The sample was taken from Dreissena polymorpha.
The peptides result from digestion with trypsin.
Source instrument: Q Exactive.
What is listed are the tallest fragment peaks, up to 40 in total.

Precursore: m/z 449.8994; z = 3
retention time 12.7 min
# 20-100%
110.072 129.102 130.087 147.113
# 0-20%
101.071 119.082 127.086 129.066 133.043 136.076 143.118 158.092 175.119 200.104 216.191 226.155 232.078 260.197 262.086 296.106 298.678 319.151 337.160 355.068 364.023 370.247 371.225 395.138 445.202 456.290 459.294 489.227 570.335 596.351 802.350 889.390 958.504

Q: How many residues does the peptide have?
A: Peptide length = 11 residues.

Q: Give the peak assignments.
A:
- 101.07: imm(Q)
- 110.07: imm(H)
- 129.10: y1-H2O
- 130.09: y1-NH3
- 133.04: imm(C(cam))
- 136.08: imm(Y)
- 147.11: y1
- 200.10: int AQ
- 260.20: y2
- 262.09: int TC[Carbamidomethyl]
- 298.68: y5^2
- 337.16: int AQH
- 370.25: y3-H2O
- 371.23: y3-NH3
- 395.14: int C[Carbamidomethyl]YA
- 445.20: b7^2
- 459.29: y4
- 596.35: y5
- 889.39: b7
- 958.50: y8

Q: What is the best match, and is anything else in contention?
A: KTC[Carbamidomethyl]YAQHAQIK
Estimated confidence: confident, 99%